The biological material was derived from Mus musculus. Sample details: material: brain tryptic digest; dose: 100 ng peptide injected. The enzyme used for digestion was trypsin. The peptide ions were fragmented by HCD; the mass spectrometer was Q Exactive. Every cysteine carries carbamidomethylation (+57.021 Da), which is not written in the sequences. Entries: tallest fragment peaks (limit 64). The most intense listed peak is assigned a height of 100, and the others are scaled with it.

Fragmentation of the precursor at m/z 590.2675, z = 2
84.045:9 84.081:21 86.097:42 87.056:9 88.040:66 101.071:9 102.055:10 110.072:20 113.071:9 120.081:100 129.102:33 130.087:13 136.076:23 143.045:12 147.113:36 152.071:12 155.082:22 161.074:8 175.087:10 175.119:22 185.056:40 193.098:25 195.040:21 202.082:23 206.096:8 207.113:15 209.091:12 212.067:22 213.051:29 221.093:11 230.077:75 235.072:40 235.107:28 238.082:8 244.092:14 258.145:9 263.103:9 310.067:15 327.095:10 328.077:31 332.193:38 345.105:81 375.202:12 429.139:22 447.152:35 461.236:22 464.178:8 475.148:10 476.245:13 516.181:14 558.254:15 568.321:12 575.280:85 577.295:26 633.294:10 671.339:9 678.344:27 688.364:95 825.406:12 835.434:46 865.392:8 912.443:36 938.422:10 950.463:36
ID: DNDFLNEGQK (more likely than not); or DNDFINEGQK (less likely)
I/L variants: identical fragment masses.
Measured neutral mass: 1178.520 Da
Peak identities, assuming the first:
m/z 147.113: y1
m/z 332.193: y3
m/z 461.236: y4
m/z 575.280: y5
m/z 688.364: y6
m/z 835.434: y7
m/z 950.463: y8
m/z 230.077: b2
m/z 345.105: b3
m/z 129.102: y1-H2O
m/z 130.087: y1-NH3
m/z 258.145: y2-NH3
m/z 558.254: y5-NH3
m/z 671.339: y6-NH3
m/z 212.067: b2-H2O
m/z 213.051: b2-NH3
m/z 327.095: b3-H2O
m/z 328.077: b3-NH3
m/z 475.148: b4-NH3
m/z 88.040: a1
m/z 202.082: a2
m/z 235.107: internal DF-CO
m/z 244.092: internal NE
m/z 263.103: internal DF
m/z 375.202: internal FLN
m/z 84.045: imm(E-H2O)
m/z 84.081: imm(K-NH3)
m/z 86.097: imm(L/I)
m/z 87.056: imm(N)
m/z 101.071: imm(Q)
m/z 102.055: imm(E)
m/z 120.081: imm(F)